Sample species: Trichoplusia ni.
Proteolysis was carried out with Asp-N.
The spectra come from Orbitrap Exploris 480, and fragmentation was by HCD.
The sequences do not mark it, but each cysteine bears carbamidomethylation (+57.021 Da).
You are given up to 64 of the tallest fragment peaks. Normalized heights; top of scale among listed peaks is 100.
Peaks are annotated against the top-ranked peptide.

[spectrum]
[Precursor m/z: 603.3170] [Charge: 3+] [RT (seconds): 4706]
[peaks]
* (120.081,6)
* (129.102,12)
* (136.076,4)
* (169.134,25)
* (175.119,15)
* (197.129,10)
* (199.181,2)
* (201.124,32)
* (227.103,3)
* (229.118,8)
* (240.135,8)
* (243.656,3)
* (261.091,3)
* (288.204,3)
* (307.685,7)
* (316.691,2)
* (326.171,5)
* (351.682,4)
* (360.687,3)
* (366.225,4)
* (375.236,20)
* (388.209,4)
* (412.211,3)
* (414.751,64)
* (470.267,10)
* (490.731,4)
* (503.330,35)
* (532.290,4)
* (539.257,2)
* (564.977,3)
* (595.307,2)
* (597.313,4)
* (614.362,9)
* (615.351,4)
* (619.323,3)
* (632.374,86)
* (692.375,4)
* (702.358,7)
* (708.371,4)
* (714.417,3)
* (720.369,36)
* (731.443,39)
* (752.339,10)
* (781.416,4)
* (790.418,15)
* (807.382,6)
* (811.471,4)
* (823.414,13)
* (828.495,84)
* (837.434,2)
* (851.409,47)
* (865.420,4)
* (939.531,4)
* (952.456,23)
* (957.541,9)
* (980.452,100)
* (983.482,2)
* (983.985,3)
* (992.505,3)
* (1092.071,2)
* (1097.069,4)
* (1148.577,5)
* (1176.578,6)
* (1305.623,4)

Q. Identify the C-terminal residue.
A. Arginine, R.

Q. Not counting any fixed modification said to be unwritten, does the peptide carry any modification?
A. None.

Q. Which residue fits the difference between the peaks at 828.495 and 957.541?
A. Gap of 129.046 observed, consistent with residue mass 129.043 for glutamate (E).

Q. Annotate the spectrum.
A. 175.12 = y1; 288.20 = y2; 375.24 = y3; 503.33 = y4; 632.37 = y5; 316.69 = y5 2+; 731.44 = y6; 366.23 = y6 2+; 828.50 = y7; 414.75 = y7 2+; 957.54 = y8; 790.42 = y13 2+; 564.98 = y14 3+; 229.12 = b2; 532.29 = b4; 619.32 = b5; 720.37 = b6; 360.69 = b6 2+; 851.41 = b7; 980.45 = b8; 490.73 = b8 2+; 539.26 = b9 2+; 1176.58 = b10; 1305.62 = b11; 243.66 = y4-NH3 2+; 614.36 = y5-H2O; 615.35 = y5-NH3; 307.69 = y5-H2O 2+; 714.42 = y6-NH3; 811.47 = y7-NH3; 939.53 = y8-H2O; 470.27 = y8-H2O 2+; 708.37 = y12-NH3 2+; 781.42 = y13-H2O 2+; 702.36 = b6-H2O; 351.68 = b6-H2O 2+; 201.12 = a2; 692.38 = a6; 823.41 = a7; 952.46 = a8; 1148.58 = a10; 597.31 = p-H2O 3+; 169.13 = int. PV-CO; 197.13 = int. PV; 227.10 = int. EP; 261.09 = int. ME; 326.17 = int. EPV; 120.08 = immonium F

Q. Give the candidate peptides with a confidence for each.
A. DLFRSTMEPVEKSLR 0.99